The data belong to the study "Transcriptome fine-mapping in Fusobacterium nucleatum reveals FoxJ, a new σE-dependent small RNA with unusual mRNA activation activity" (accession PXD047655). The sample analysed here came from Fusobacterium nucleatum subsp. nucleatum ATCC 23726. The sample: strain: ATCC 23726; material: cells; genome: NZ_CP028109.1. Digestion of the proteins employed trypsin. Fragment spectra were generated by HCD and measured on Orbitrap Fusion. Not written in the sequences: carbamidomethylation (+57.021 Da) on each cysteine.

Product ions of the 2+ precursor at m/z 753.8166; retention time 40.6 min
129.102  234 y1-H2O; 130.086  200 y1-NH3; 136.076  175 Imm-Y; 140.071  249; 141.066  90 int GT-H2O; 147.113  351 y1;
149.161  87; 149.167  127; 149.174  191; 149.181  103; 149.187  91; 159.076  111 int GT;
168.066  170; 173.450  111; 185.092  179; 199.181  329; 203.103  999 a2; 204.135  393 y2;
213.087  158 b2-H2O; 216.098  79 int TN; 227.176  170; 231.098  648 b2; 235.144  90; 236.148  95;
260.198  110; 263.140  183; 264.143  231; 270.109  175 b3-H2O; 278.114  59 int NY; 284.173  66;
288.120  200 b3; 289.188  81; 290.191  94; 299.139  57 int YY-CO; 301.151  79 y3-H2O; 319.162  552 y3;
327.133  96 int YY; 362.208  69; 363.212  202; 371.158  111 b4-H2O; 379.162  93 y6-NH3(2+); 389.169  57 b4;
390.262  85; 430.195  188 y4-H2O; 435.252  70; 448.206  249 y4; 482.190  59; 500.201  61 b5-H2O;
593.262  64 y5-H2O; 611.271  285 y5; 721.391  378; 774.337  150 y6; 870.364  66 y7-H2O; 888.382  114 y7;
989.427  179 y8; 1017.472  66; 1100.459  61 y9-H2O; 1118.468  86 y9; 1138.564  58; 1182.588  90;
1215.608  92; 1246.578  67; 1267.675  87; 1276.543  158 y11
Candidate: TEGTETNYYEN(+0.98)GK, 99%
PTMs: deamidation on N11
Molecular formula: C63H91N15O28
Theoretical neutral mass: 1505.6158 Da
Mass error: +1.9 ppm
Explained intensity: 62%
Bonds covered: 11 of 12
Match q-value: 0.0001
Source protein: MORN repeat protein (HMPREF0397_0398, D5RB13)
Location: 106-118